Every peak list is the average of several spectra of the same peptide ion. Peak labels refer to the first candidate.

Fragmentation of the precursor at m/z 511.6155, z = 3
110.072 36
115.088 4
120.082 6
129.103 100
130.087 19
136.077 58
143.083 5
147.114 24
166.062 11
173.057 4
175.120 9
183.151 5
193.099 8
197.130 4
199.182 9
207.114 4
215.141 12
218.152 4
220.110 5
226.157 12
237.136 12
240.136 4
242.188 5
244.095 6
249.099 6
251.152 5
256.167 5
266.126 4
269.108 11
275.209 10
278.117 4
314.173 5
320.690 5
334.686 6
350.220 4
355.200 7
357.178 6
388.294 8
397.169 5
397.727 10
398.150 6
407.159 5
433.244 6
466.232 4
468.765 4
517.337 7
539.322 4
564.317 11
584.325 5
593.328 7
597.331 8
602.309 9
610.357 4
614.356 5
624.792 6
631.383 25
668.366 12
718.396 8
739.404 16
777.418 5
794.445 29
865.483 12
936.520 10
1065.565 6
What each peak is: 147.114 y1 +K | 275.209 y2 +K | 388.294 y3 +L | 517.337 y4 +E | 631.383 y5 +N | 794.445 y6 +Y | 397.727 y6++ | 865.483 y7 +A | 433.244 y7++ | 936.520 y8 +A | 468.765 y8++ | 1065.565 y9 +E | 718.396 y12++ +KEI | 226.157 b2 +PK | 355.200 b3 +E | 597.331 b5 +IE | 668.366 b6 +A | 334.686 b6++ | 739.404 b7 +A | 129.103 y1-H2O | 130.087 y1-NH3 | 614.356 y5-NH3 | 777.418 y6-NH3 | 115.088 int(AA-CO) | 143.083 int(AA) | 242.188 int(LK) | 244.095 int(NE) | 278.117 int(YN) | 314.173 int(IEA) | 357.178 int(NEL) | 407.159 int(YNE) | 136.077 Y immonium
What it could be: {"PKEIEAAYNELKK": "99%"}
Modified residues: none; Chemical formula: C69H113N17O22; Monoisotopic mass: 1531.8246 Da; Matched intensity: 66%; Source protein: Spermidine/putrescine-binding periplasmic protein (potD, P0AFK9); Residues: 189-201; Organism: Escherichia coli; Residues whose order the peaks leave open: none

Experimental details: Sampled organism(s): Escherichia coli. Dissociation method: HCD.